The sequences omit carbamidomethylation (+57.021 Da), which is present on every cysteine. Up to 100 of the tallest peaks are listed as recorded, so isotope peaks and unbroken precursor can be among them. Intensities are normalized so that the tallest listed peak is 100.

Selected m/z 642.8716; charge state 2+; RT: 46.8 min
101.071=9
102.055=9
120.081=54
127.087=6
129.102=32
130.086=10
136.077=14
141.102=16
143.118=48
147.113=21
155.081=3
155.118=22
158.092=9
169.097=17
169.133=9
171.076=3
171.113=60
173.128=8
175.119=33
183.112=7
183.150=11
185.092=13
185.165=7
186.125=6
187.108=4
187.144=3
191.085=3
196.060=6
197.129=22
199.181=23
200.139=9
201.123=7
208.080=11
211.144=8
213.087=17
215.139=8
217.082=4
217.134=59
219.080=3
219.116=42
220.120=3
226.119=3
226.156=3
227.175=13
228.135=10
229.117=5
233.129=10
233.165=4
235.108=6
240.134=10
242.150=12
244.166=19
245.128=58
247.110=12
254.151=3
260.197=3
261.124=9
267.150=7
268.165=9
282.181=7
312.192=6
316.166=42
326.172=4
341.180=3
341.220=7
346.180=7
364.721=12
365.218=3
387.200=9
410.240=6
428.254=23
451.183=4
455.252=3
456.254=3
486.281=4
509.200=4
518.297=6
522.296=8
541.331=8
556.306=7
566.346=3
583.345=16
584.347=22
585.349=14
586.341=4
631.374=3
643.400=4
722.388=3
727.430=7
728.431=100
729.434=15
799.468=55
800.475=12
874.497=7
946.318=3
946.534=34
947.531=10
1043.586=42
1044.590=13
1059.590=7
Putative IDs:
* GLAPFAPITLER, probability 99%
Mods: none | Chemical formula: C60H97N15O16 | Monoisotopic mass: 1283.7238 Da | Error: +3.8 ppm | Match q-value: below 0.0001 | Residues the ladder does not order: G1-L2, T9-E11
Marked peaks: 728.431 -> y6; 171.113 -> b2; 799.468 -> y7; 120.081 -> immonium F; 143.118 -> a2; 1043.586 -> y9; 316.166 -> APF internal; 946.534 -> y8; 175.119 -> y1; 729.434 -> y6 isotope; 1044.590 -> y9 isotope; 800.475 -> y7 isotope; 364.721 -> y6++; 242.150 -> b3; 947.531 -> y8 isotope; 102.055 -> immonium E; 158.092 -> y1-NH3; 522.296 -> y9++; 282.181 -> LAP internal; 518.297 -> y4; 312.192 -> PIT internal; 486.281 -> b5; 631.374 -> y5
Probably co-isolated: ILNAFSVLPSPK (2+), giving 147.113 -> y1; 227.175 -> b2; 244.166 -> y2; 341.220 -> b3; 428.254 -> y4; 727.430 -> y7; 1059.590 -> y10

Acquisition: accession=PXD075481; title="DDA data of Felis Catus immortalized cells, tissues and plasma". The sample material stems from Felis catus. Sample details: material: brain tissue; health: healthy. Digestion: trypsin. Data were collected with HCD fragmentation on Q Exactive HF.